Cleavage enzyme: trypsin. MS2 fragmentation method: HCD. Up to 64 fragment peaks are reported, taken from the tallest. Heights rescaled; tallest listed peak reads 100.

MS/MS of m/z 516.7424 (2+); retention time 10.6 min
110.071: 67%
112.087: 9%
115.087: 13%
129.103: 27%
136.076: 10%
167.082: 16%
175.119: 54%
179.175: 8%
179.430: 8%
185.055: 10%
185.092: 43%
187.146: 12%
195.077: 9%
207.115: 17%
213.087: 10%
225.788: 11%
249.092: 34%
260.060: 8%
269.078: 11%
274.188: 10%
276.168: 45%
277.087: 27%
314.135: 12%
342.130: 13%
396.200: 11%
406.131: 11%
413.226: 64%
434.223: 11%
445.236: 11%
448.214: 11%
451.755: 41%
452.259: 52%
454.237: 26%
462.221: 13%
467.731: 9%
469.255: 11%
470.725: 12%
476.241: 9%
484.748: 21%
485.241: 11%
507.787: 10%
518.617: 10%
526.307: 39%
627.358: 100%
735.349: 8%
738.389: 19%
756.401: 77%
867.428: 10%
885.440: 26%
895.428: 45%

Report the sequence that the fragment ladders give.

The precursor ion (m/z 516.7424, charge 2+) has a neutral mass of 1031.470 Da.

Take water plus a proton (19.018) as the start and read the y series from the C-terminus:
y1 175.119: +156.101 = R
y2 276.168: +101.049 = T
y3 413.226: +137.058 = H
y4 526.307: +113.081 = L/I
y5 627.358: +101.051 = T
y6 756.401: +129.043 = E
y7 885.440: +129.039 = E
Difference between MH+ and the last y ion: 147.04 = M(+15.99)

b ions, from the N-terminus, starting at a proton (1.007):
b2 277.087: +276.080 = a gap consistent with E + M(+15.99)
b3 406.131: +129.044 = E

Answer: the peptide is M[+15.9949]EETLHTR, with calculated mass 1031.471 Da. Caveat: nothing in these steps tells L from I.

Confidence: 0.99
Interpreted peaks: 627.358: y5, 756.401: y6, 110.071: imm(H), 413.226: y3, 175.119: y1, 276.168: y2, 526.307: y4, 249.092: a2, 277.087: b2, 885.440: y7, 738.389: y6-H2O, 342.130: b3-CH4SO, 434.223: y7-H2O 2+, 406.131: b3, 396.200: y3-NH3, 213.087: b2-CH4SO, 867.428: y7-H2O, 112.087: imm(R-NH3)